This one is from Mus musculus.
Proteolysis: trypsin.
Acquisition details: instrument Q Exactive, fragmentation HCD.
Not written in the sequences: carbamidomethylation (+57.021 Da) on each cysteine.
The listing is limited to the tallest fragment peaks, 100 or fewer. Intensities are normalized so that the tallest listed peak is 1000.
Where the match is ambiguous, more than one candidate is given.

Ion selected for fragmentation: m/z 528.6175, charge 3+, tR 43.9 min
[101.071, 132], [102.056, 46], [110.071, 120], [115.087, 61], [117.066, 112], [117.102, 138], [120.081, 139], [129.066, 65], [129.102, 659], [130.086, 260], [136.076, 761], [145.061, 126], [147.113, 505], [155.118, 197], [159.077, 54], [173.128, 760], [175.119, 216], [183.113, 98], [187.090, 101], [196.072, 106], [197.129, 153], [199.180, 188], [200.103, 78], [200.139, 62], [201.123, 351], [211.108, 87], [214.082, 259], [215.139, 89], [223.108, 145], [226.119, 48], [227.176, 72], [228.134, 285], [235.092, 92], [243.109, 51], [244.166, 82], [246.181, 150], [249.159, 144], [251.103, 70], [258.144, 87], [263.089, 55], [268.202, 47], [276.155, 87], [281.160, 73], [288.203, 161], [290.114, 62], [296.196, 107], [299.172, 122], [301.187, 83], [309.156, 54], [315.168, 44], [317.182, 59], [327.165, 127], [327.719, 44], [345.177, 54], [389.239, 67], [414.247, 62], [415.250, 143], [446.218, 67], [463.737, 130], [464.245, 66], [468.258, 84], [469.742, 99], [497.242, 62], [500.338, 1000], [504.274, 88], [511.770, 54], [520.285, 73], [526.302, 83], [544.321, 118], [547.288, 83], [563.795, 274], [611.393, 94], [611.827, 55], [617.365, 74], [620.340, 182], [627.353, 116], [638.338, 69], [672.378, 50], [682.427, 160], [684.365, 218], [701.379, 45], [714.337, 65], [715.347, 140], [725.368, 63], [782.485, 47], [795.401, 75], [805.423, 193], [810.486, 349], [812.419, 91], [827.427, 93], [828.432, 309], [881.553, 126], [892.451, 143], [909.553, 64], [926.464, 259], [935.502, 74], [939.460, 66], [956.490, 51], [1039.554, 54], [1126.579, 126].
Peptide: GSSIISLNQGTHIEK (prob. 0.99)
PTMs: none; Share of listed intensity explained: 32%; Cleavages seen: 12 of 14; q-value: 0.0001; Precursor neutral mass: 1582.831 Da; Stretches of unproven order: G1-S2, S3-I4
Ion assignments: 129.10: y1-H2O, 147.11: y1, 563.80: y10^2+, 130.09: y1-NH3, 214.08: b3-H2O, 926.46: y8, 684.37: y6, 620.34: y11^2+, 101.07: immonium Q, 463.74: y8^2+, 327.17: b4-H2O, 1126.58: y10, 145.06: b2, 110.07: immonium H, 627.35: y5, 117.07: a2, 812.42: y7, 276.16: y2, 258.14: y2-H2O, 526.30: y4, 795.40: y7-NH3, 520.29: y9^2+, 389.24: y3, 317.18: a4, 611.83: y11-NH3^2+, 511.77: y9-NH3^2+, 1039.55: y9, 345.18: b4, 102.06: immonium E, 315.17: int(SLN)